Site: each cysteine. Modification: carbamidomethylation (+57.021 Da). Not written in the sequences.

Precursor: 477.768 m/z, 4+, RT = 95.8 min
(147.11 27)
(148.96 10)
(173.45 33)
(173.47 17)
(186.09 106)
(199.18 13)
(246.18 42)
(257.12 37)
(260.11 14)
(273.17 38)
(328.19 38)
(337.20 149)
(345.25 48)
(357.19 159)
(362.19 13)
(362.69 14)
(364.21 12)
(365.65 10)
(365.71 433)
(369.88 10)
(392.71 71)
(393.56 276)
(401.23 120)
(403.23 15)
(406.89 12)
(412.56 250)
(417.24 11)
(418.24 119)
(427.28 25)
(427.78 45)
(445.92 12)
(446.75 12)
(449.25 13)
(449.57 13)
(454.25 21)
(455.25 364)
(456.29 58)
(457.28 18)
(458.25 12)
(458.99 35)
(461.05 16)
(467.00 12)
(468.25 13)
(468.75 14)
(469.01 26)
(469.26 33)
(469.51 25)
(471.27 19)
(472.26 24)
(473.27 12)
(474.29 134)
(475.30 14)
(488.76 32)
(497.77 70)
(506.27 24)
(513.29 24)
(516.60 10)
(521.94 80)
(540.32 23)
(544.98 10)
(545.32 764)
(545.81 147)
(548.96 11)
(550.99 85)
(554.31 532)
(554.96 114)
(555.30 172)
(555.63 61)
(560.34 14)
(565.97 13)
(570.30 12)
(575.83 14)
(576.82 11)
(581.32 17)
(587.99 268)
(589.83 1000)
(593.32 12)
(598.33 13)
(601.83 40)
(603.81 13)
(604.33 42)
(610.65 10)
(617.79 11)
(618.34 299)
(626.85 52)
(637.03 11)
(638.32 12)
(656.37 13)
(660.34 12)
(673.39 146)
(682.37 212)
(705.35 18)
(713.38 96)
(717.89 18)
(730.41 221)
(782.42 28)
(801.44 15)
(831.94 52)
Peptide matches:
* KGN[+0.9840]TALHIASLAGQAEVVK - likely, 80%
* another sequence or form - unlikely, 20%
Peak assignments: 147.11 y(1); 186.09 internal-GQ; 246.18 y(2); 257.12 internal-AGQ; 273.17 y(5)^2; 328.19 y(6)-H2O^2; 337.20 y(6)^2; 345.25 y(3); 357.19 y(7)-NH3^2; 362.19 b(7)^2; 365.71 y(7)^2; 369.88 b(11)^3; 392.71 y(8)-NH3^2; 393.56 b(12)^3; 401.23 y(8)^2; 412.56 b(13)^3; 454.25 b(9)^2; 455.25 b(14)^3; 456.29 y(4)-H2O; 473.27 precursor-H2O^4; 474.29 y(4); 488.76 b(10)-H2O^2; 497.77 b(10)^2; 521.94 b(16)^3; 545.32 y(5); 554.31 b(11)^2; 554.96 b(17)^3; 581.32 b(12)-NH3^2; 587.99 b(18)^3; 589.83 b(12)^2; 618.34 b(13)^2; 673.39 y(6); 682.37 b(14)^2; 713.38 y(7)-NH3; 717.89 b(15)^2; 730.41 y(7); 782.42 b(16)^2; 801.44 y(8); 831.94 b(17)^2

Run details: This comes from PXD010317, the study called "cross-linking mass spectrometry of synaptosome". The origin of the sample is Mus musculus. The peptides come from proteins digested with trypsin. Fragmentation was carried out by CID, with LTQ Orbitrap Elite as the instrument.